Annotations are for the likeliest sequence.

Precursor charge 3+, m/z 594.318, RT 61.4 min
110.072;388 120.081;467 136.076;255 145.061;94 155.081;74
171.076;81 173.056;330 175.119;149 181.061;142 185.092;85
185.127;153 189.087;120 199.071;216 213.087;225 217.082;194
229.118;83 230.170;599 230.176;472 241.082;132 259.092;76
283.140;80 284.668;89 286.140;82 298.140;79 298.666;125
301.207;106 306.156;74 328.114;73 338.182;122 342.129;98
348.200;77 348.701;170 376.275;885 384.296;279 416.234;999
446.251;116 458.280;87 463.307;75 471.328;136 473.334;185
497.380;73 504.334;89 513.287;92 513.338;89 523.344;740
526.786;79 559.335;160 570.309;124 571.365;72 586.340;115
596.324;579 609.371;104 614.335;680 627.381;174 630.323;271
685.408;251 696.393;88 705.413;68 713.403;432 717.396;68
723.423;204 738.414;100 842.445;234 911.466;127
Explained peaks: 376.275 -> y1 +K[TMT6plex], 523.344 -> y2 +F, 723.423 -> y4 +EA, 301.207 -> b1 +[TMT6plex]-A, 416.234 -> b2 +D, 513.287 -> b3 +P, 614.335 -> b4 +T, 713.403 -> b5 +V, 842.445 -> b6 +E, 705.413 -> y4-H2O, 596.324 -> b4-H2O, 911.466 -> b7-H2O, 586.340 -> a4, 685.408 -> a5, 185.092 -> int(DP-CO), 189.087 -> int(ES-CO), 199.071 -> int(ES-H2O), 213.087 -> int(DP), 217.082 -> int(ES), 229.118 -> int(VE), 241.082 -> int(EE-H2O), 259.092 -> int(EE), 120.081 -> imm(F), 230.170 -> tag ion
Hits:
#1 [TMT6plex]-ADPTVESEEAFK[TMT6plex], almost certain, 99%
Mods: a TMT 6/10/11-plex tag on the N-terminus and a TMT 6/10/11-plex tag on K12
Chemical formula: C73[13C]8H127N15[15N]2O27
Bonds covered: 9 of 11
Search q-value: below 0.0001
Protein match: Mortality factor 4-like protein 2 (MORF4L2, Q15014)
Position in protein: 105-116
Protein's organism: Homo sapiens
Neutral mass: 1779.932 Da
Residues the ladder does not order: S7-E8, E9-A10

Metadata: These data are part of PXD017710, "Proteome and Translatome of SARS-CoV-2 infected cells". Sample: Homo sapiens. Experimental condition: run type: fraction series; material: cells; fraction: 2. The peptides come from proteins digested with trypsin. Spectra were recorded on Q Exactive HF using HCD fragmentation.